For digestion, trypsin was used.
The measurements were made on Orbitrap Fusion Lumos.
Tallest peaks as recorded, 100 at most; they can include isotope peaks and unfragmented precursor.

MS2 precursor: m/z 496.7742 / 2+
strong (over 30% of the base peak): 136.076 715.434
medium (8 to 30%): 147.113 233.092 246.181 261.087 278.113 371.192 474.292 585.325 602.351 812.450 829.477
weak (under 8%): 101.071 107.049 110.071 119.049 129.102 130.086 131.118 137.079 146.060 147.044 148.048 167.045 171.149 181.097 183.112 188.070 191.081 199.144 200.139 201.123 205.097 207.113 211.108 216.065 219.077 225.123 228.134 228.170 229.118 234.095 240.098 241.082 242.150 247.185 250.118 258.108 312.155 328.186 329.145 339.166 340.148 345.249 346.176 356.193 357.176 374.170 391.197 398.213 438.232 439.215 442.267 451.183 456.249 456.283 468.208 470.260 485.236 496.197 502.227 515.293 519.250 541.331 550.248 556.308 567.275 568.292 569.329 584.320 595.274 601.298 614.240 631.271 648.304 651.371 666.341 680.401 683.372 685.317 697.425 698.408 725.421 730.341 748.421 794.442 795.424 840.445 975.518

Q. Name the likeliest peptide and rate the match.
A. YNLQEVVK (confidence 99%)

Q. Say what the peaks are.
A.
- imm(Q), 101.071
- y(1)-H2O, 129.102
- y(1)-NH3, 130.086
- imm(Y), 136.076
- imm(Y) iso1, 137.079
- y(1), 147.113
- internal VV-CO, 171.149
- internal VV, 199.144
- internal NL-CO, 200.139
- internal EV-CO, 201.123
- internal EV-H2O, 211.108
- internal NL, 228.134
- y(2)-H2O, 228.170
- internal EV, 229.118
- internal QE-H2O, 240.098
- internal LQ, 242.150
- y(2), 246.181
- y(2) iso1, 247.185
- a(2), 250.118
- internal QE, 258.108
- b(2)-NH3, 261.087
- b(2), 278.113
- internal EVV, 328.186
- internal QEV-H2O, 339.166
- y(3), 345.249
- internal NLQ, 356.193
- internal QEV, 357.176
- internal LQE, 371.192
- b(3)-NH3, 374.170
- b(3), 391.197
- y(4)-H2O, 456.283
- internal LQEV, 470.260
- y(4), 474.292
- internal NLQE, 485.236
- b(4)-NH3, 502.227
- y(5)-NH3, 585.325
- y(5), 602.351
- b(5)-NH3, 631.271
- b(5), 648.304
- y(6)-H2O, 697.425
- y(6)-NH3, 698.408
- y(6), 715.434
- b(6)-NH3, 730.341
- y(7)-NH3, 812.450
- y(7), 829.477

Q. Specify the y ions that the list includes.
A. y1, y2, y3, y4, y5, y6 and y7.

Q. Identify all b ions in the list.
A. b2, b3 and b5.

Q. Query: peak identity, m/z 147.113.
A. At m/z 147.113 the ion is y(1), which denotes the last residue (K), charge 1+.

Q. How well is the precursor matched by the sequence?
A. The calculated m/z comes out at 496.7742, for an error of 0.0 ppm.